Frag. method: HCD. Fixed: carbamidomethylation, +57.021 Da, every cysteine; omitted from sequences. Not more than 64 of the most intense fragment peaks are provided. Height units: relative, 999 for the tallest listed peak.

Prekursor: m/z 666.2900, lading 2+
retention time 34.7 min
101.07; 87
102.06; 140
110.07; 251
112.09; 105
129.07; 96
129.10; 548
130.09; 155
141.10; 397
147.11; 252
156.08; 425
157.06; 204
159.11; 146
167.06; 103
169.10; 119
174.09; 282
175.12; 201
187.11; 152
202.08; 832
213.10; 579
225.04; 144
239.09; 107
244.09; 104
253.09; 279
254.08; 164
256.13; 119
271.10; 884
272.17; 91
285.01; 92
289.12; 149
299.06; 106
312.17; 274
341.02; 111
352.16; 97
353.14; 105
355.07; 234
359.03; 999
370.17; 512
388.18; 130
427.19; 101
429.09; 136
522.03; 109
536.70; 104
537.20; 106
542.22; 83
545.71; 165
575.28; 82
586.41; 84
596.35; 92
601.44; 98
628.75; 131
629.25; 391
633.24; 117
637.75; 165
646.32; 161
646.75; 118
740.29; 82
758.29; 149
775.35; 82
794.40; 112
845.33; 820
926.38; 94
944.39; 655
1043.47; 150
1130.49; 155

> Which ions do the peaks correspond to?
271.10 [b3-H2O] | 202.08 [b2] | 845.33 [y8] | 944.39 [y9] | 213.10 [y2] | 370.17 [b4-H2O] | 156.08 [y1] | 629.25 [y6] | 174.09 [a2] | 312.17 [y3] | 110.07 [immonium H] | 1130.49 [y11] | 187.11 [int. SV] | 1043.47 [y10] | 758.29 [y7] | 289.12 [b3] | 159.11 [int. SV-CO] | 102.06 [immonium E] | 388.18 [b4] | 169.10 [int. SV-H2O] | 427.19 [y4] | 926.38 [y9-H2O] | 542.22 [y5] | 740.29 [y7-H2O]

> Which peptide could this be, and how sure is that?
NSSVVSESDDVGH
Est. probability: 99%

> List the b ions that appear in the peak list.
b2, b3 and b4.

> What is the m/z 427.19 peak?
m/z: 427.19 | Ion: y4 | Description: the last 4 residues (DVGH), charge 1+

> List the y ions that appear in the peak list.
y1, y2, y3, y4, y5, y6, y7, y8, y9, y10 and y11.

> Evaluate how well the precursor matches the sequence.
Calculated m/z: 666.2891; error: +1.3 ppm.